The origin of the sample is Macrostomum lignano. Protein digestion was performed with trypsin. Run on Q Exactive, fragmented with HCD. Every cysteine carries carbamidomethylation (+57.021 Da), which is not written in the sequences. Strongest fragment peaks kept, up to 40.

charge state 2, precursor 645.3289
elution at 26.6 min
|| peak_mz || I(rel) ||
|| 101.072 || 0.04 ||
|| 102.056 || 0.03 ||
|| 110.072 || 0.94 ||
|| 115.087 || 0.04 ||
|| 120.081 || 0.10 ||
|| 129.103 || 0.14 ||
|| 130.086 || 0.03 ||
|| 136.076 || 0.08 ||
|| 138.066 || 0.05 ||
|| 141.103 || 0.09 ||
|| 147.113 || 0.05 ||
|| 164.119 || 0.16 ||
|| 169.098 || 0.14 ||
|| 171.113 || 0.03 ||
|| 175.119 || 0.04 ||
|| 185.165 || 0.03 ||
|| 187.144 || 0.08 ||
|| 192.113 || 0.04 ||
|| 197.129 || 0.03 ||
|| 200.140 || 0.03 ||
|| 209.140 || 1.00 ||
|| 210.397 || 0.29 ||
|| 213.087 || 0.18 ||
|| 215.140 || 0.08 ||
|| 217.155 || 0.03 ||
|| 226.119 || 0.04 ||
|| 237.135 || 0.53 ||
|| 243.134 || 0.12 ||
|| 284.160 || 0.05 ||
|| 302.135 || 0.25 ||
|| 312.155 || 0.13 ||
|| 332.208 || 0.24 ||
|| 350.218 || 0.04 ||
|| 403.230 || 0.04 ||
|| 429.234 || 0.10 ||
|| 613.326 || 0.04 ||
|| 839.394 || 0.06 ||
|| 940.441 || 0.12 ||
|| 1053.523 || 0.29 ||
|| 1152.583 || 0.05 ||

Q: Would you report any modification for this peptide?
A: No modification to report.

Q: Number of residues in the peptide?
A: The peptide has 11 residues.

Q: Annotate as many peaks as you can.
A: 403.23 (y3 +RLD), 839.39 (y7), 940.44 (y8 +T), 1053.52 (y9 +L), 1152.58 (y10 +V), 237.14 (b2 +HV), 350.22 (b3 +L), 332.21 (b3-H2O), 209.14 (a2), 187.14 (int. LT-CO), 197.13 (int. LT-H2O), 215.14 (int. LT), 102.06 (immonium E), 110.07 (immonium H), 136.08 (immonium Y)

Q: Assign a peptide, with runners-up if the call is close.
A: HVLTSYGERLD
Assignment confidence: 0.99
Other contenders: n/a